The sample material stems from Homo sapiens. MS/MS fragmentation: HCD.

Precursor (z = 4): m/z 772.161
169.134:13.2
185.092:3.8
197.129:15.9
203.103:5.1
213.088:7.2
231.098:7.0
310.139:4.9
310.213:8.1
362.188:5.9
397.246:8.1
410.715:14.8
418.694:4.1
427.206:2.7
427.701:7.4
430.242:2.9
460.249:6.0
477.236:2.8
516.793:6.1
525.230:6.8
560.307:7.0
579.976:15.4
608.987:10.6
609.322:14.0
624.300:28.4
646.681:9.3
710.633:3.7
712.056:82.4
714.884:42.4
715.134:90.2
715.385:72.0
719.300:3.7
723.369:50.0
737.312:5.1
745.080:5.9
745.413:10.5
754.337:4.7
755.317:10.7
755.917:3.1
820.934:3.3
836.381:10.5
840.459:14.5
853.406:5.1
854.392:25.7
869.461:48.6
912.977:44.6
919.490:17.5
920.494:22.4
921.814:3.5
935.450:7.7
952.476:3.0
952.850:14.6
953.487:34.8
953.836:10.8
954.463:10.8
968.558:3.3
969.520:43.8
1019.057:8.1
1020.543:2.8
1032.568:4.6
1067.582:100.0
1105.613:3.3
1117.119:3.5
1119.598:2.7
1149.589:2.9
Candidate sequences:
1. QTPPGGSEVVPVISPMYQLHKPLAEGTPR [99%]
Mods: none | Elemental formula: C138H221N37O41S | Calculated monoisotopic mass: 3084.6066 Da | Matched intensity: 73% | Cleavages seen: 14 of 28 | Protein: DNA-binding protein Ikaros (IKZF1, Q13422) | Residues: 332-360 | Precursor neutral mass: 3084.615 Da | Residues whose order the peaks leave open: Q1-T2, P4-E8, M16-L19, P22-E25, G26-R29
Matched peaks:
169.13  int. VP-CO
185.09  int. SP
197.13  int. VP
213.09  b2-NH3
310.14  b3-NH3
310.21  int. PVI
397.25  int. PVIS
430.24  y4
525.23  int. PPGGSE
579.98  y15+++
608.99  y16+++
609.32  y16+++ isotope
646.68  y17+++
712.06  y19+++
714.88  y27++++
715.13  y27++++ isotope
715.39  y27++++ 2nd isotope
737.31  b8-NH3
745.08  y20+++
745.41  y20+++ isotope
754.34  b8
820.93  y14++
836.38  b9-NH3
840.46  y8
853.41  b9
869.46  y15++
912.98  y16++
920.49  y26+++
935.45  b10-NH3
952.48  b10
952.85  y27+++
968.56  y9
969.52  y17++
1019.06  y18++
1067.58  y19++
1105.61  y10
1117.12  y20++